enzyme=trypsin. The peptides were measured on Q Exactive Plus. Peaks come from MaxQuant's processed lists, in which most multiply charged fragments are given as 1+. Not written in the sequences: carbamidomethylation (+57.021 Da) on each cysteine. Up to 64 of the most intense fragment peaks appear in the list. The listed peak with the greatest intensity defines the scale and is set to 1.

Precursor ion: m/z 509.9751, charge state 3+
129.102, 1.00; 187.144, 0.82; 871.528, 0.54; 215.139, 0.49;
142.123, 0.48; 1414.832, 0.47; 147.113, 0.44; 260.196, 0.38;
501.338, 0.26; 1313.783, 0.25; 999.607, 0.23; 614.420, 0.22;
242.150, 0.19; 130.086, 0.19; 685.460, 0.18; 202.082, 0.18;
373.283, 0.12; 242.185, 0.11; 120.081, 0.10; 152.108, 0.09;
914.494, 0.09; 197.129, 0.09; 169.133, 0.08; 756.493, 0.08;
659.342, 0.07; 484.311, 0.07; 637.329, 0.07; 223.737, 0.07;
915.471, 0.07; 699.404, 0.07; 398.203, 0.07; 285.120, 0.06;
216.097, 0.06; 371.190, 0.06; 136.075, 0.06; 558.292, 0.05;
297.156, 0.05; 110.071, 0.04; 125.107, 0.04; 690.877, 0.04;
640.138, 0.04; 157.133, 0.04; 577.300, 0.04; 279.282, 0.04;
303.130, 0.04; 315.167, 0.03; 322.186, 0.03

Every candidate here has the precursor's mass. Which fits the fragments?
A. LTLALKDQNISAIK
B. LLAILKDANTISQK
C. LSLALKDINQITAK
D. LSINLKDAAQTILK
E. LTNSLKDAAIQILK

(E)

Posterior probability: 99%
Interpreted peaks: y_1 147.11, y_2 260.20, y_3 373.28, y_3 2+ 187.14, y_4 501.34, y_5 614.42, y_6 685.46, y_7 756.49, y_8 871.53, y_9 999.61, y_12 1313.78, y_13 1414.83, b_2 215.14, b_9 914.49, y_1-H2O 129.10, y_1-NH3 130.09, y_2-H2O 242.19, y_4-NH3 484.31, y_13-NH3 2+ 699.40, b_2-H2O 197.13, b_4-H2O 398.20, internal NS 202.08, internal TN 216.10, internal IQ 242.15, internal TNS-H2O 285.12, internal NSL-H2O 297.16, internal TNS 303.13, internal NSL 315.17, internal DAAI 371.19